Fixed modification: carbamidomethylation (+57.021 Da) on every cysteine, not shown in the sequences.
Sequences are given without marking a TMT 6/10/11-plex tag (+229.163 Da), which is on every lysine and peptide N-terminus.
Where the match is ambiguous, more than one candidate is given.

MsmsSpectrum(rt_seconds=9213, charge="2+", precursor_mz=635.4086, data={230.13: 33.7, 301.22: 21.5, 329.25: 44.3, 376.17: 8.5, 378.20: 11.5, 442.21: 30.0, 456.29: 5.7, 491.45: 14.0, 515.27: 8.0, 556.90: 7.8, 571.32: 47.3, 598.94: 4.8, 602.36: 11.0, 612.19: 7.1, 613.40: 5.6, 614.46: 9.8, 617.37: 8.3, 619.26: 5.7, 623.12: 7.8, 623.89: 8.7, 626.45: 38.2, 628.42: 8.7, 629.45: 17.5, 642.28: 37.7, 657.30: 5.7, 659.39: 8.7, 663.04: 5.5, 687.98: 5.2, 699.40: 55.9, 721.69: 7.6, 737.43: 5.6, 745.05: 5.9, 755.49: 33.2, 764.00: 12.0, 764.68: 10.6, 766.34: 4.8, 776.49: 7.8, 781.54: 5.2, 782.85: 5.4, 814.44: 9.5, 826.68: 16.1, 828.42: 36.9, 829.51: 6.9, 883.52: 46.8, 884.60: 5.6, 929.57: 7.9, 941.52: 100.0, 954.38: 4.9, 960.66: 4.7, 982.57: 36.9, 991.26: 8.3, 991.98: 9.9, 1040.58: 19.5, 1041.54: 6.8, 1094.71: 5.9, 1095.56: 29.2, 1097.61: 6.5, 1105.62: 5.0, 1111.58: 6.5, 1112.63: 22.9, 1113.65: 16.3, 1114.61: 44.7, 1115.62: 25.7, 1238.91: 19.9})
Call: VLEALQVLR
ID confidence: very strong, 99%
Modifications: only the fixed ones
Elemental formula: C55[13C]4H105N14[15N]O15
Calculated mass: 1268.8019 Da
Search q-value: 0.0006
Organism: Homo sapiens
Residues whose order the peaks leave open: none
Labelled peaks: a1 301.22, b1 329.25, b2 442.21, y4 515.27, b3 571.32, precursor-H2O++ 626.45, y5 628.42, b4 642.28, y6 699.40, b5-H2O 737.43, b5 755.49, y7 828.42, y7 isotope 829.51, b6 883.52, b6 isotope 884.60, y8 941.52, b7 982.57, b8 1095.56

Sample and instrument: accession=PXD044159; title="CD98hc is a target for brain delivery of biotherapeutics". organism=Homo sapiens. The proteins had been digested by trypsin. Spectra were recorded on Orbitrap Fusion using CID fragmentation. The fragment scans are low resolution (about ±0.5 m/z).